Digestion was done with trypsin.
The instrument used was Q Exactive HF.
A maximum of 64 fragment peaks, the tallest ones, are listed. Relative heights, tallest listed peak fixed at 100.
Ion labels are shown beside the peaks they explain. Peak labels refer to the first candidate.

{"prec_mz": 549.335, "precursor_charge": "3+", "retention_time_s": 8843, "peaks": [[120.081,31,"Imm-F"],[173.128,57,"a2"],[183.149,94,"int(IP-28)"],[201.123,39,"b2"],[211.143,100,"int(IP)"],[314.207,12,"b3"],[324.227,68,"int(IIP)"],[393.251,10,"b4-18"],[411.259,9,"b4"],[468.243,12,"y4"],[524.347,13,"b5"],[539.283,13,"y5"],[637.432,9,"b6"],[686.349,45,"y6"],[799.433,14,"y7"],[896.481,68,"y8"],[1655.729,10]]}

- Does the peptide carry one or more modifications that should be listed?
  No modifications to list.

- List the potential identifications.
  - SIIPILIPLFASSFK (confidence 99%)

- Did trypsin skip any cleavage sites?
  None were missed.

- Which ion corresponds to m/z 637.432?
  m/z 637.432 is identified as b6, representing the first 6 residues (SIIPIL), charge 1+.

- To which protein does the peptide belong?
  Energy-coupling factor transporter transmembrane protein EcfT (ecfT, A0AAX1K1B1), residues 199 to 213.

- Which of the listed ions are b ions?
  b2, b3, b4, b5 and b6.